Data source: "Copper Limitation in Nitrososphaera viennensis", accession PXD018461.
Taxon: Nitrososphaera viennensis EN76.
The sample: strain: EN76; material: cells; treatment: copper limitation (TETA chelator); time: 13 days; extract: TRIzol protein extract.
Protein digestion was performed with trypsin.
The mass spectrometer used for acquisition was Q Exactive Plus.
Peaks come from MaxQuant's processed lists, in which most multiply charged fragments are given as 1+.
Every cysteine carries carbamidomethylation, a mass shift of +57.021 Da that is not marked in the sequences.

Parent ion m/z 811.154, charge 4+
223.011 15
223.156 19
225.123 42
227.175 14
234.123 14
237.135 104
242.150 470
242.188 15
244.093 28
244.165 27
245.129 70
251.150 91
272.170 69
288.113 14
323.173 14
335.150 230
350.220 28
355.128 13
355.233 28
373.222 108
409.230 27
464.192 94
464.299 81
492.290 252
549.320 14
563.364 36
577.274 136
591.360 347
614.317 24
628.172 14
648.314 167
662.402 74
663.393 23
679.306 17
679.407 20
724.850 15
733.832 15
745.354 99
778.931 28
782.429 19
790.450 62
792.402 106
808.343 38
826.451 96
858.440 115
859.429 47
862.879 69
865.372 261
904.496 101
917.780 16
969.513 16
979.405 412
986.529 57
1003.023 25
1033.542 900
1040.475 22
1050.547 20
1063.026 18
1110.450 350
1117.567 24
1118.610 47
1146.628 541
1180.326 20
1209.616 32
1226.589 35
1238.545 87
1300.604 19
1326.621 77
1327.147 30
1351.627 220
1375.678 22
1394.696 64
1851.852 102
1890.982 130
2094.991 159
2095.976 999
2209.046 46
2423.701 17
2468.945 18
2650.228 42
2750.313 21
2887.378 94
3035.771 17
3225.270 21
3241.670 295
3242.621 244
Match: LQIHVAQGGEIPFKQEDLKMNGCAIECR
Estimated confidence: 99%
PTMs: only the fixed ones
Elemental formula: C138H225N41O43S3
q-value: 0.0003
Organism: Nitrososphaera viennensis
Observed mass: 3240.587 Da
Identified fragments: 223.16 [IH-CO internal]; 225.12 [b2-NH3]; 237.14 [HV internal]; 242.15 [b2]; 242.19 [LK internal]; 244.09 [GGE internal]; 245.13 [PF internal]; 251.15 [IH internal]; 335.15 [y2]; 350.22 [IHV internal]; 355.23 [b3]; 373.22 [PFK internal]; 464.19 [y3]; 464.30 [a4]; 492.29 [b4]; 563.36 [a5]; 577.27 [y4]; 591.36 [b5]; 648.31 [y5]; 662.40 [b6]; 733.83 [y12(2+)]; 745.35 [PFKQED internal]; 790.45 [b7]; 808.34 [y6]; 865.37 [y7]; 904.50 [b9]; 979.41 [y8]; 1033.54 [b10]; 1110.45 [y9]; 1146.63 [b11]; 1226.59 [y21(2+)]; 1238.55 [y10]; 1351.63 [y11]; 1375.68 [y24(2+)]; 1851.85 [y15]; 1890.98 [b17]; 2095.98 [y17]; 2209.05 [y18]; 2750.31 [y24]; 2887.38 [y25]